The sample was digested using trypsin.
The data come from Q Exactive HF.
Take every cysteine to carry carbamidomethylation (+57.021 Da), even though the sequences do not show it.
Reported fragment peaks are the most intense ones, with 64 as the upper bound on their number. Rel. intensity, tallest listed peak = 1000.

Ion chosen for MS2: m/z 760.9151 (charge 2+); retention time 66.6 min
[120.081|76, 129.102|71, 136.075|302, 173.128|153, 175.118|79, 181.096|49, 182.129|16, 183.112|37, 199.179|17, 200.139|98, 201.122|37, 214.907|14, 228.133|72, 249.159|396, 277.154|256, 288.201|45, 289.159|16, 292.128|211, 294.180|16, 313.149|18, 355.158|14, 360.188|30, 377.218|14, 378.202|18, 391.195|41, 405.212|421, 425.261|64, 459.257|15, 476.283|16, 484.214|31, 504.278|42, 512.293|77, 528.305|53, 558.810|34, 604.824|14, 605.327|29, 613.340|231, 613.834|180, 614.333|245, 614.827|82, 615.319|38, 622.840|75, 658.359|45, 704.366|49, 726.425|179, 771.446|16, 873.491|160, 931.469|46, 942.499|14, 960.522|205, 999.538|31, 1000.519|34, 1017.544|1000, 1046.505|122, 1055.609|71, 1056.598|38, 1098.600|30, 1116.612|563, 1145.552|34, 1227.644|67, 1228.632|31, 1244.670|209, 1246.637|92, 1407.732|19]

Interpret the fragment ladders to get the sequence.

The precursor appears at m/z 760.9151 with charge 2+; its neutral mass is 1519.816 Da.

Series: y; read from: C-terminus; start: water plus a proton (19.018):
y1 175.118: +156.100 = R
y2 288.201: +113.083 = L/I
y3 425.261: +137.060 = H
y4 512.293: +87.032 = S
y5 613.340: +101.047 = T
y6 726.425: +113.085 = L/I
y7 873.491: +147.066 = F
y8 960.522: +87.031 = S
y9 1017.544: +57.022 = G
y10 1116.612: +99.068 = V
y11 1244.670: +128.058 = Q
y12 1407.732: +163.062 = Y
From: last y ion; to: whole peptide (MH+); difference: 113.09 = L/I

Series: b; read from: N-terminus; start: a proton (1.007):
b2 277.154: +276.147 = a mass that would fit L/I + Y
b3 405.212: +128.058 = Q
b4 504.278: +99.066 = V

The peptide assignment is IYQVGSFITSHLR, for which the calculated mass is 1519.815 Da. These steps cannot tell L from I.

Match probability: 99%
Fragment ions:
* 120.081 = immonium F
* 136.075 = immonium Y
* 175.118 = y1
* 200.139 = int. QV-CO
* 228.133 = int. QV
* 249.159 = a2
* 277.154 = b2
* 288.201 = y2
* 292.128 = int. YQ
* 377.218 = a3
* 391.195 = int. YQV
* 405.212 = b3
* 425.261 = y3
* 476.283 = a4
* 504.278 = b4
* 512.293 = y4
* 558.810 = y10²⁺
* 613.340 = y5
* 613.834 = y11-H2O²⁺
* 614.333 = y11-H2O²⁺ isotope
* 622.840 = y11²⁺
* 704.366 = y12²⁺
* 726.425 = y6
* 873.491 = y7
* 960.522 = y8
* 999.538 = y9-H2O
* 1000.519 = y9-NH3
* 1017.544 = y9
* 1098.600 = y10-H2O
* 1116.612 = y10
* 1227.644 = y11-NH3
* 1244.670 = y11
* 1407.732 = y12